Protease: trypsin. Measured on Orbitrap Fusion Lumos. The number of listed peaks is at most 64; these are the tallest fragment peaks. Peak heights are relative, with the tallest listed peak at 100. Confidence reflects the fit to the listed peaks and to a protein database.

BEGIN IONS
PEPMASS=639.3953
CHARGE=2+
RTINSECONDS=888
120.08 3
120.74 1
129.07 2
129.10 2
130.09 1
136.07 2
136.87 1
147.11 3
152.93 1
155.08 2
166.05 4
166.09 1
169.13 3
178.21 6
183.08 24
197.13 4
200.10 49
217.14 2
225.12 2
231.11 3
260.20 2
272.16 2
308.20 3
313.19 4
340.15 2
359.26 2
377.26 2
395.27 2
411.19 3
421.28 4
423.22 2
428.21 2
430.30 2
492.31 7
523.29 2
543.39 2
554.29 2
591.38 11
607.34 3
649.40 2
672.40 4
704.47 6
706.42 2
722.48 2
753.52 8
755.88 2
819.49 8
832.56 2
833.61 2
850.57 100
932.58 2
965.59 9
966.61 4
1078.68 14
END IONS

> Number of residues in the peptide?
A total of 12 residues.

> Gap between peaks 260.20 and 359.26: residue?
Measured gap 99.06 versus residue mass 99.07: a match to valine (V).

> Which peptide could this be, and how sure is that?
AQLDPPLLAVLK
Match probability: 0.99
Alternatives: nothing close

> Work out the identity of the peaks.
- 129.10: y1-18
- 130.09: y1-17
- 147.11: y1
- 183.08: b2-17
- 200.10: b2
- 260.20: y2
- 308.20: int(PPL)
- 313.19: b3
- 359.26: y3
- 377.26: y7^2
- 395.27: int(PLLA)
- 411.19: b4-17
- 421.28: int(PPLL)
- 423.22: int(LDPP)
- 428.21: b4
- 430.30: y4
- 492.31: int(PPLLA)
- 543.39: y5
- 591.38: int(PPLLAV)
- 753.52: y7
- 850.57: y8
- 965.59: y9
- 1078.68: y10

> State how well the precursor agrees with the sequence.
The deviation from the calculated m/z of 639.3950 is +0.4 ppm.

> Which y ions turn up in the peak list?
y1, y2, y3, y4, y5, y7, y8, y9 and y10.

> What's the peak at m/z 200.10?
That's b2 at m/z 200.10, in other words the first 2 residues (AQ), charge 1+.